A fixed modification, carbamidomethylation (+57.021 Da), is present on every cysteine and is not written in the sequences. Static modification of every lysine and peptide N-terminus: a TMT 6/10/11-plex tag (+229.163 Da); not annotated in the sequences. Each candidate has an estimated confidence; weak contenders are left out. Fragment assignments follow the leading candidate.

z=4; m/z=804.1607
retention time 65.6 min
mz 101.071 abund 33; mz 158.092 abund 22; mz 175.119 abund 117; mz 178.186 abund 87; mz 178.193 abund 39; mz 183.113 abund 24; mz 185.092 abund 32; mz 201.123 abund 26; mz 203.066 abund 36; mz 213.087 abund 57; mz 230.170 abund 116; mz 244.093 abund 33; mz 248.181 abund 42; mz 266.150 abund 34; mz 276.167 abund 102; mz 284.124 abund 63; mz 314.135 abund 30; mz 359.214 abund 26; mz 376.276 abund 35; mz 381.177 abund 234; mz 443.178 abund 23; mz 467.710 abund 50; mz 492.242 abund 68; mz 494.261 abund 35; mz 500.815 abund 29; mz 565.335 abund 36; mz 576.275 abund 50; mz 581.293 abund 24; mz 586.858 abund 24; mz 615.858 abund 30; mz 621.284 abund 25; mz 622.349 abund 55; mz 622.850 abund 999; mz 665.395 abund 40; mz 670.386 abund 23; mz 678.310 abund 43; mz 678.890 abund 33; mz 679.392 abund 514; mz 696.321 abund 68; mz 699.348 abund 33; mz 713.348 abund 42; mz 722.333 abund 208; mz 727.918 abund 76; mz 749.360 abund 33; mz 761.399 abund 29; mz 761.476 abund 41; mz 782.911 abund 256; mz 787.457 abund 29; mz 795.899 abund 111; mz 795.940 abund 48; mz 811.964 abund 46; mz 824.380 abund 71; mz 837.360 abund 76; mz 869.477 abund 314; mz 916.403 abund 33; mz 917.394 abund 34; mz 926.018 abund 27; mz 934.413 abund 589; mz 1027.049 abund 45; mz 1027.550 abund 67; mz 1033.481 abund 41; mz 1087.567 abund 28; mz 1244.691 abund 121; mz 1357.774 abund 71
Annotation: imm Q at 101.071, y1-NH3 at 158.092, y1 at 175.119, int LS-H2O at 183.113, int PD-CO at 185.092, int LS at 201.123, int SD at 203.066, int PD at 213.087, whole tag at 230.170, int DQ at 244.093, int PPA at 266.150, y2 at 276.167, int PAD at 284.124, int PDT at 314.135, b1 at 359.214, int PPAD at 381.177, int PDTE at 443.178, y8^2 at 467.710, y4 at 492.242, int PPADL at 494.261, b5^2 at 500.815, b6^2 at 565.335, int PPADLS at 581.293, y5 at 621.284, b7^2 at 622.850, b8-H2O^2 at 670.386, b8^2 at 679.392, y6 at 722.333, b9^2 at 727.918, b11^2 at 811.964, y7 at 837.360, b12^2 at 869.477, y8-H2O at 916.403, y8-NH3 at 917.394, b13^2 at 926.018, y8 at 934.413, b15^2 at 1027.049, b15^2 13C at 1027.550, y9 at 1033.481, b7 at 1244.691, b8 at 1357.774
Candidates, best first:
* EGVQKEDIPPADLSDQVPDTESETR: 0.99
Mods: only the fixed ones
Formula: C130[13C]8H223N33[15N]2O52
Precursor error: +1.4 ppm
Share of listed intensity explained: 78%
Bonds covered: 18 of 24
Source protein: Complement C3 (C3, P01024)
Protein positions: 955-979
Neutral mass: 3212.614 Da

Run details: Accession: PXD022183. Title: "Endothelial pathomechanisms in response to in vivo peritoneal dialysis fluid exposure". In terms of species, the sample is from Homo sapiens. The protease used was trypsin. Spectra from Q Exactive, fragmentation method HCD.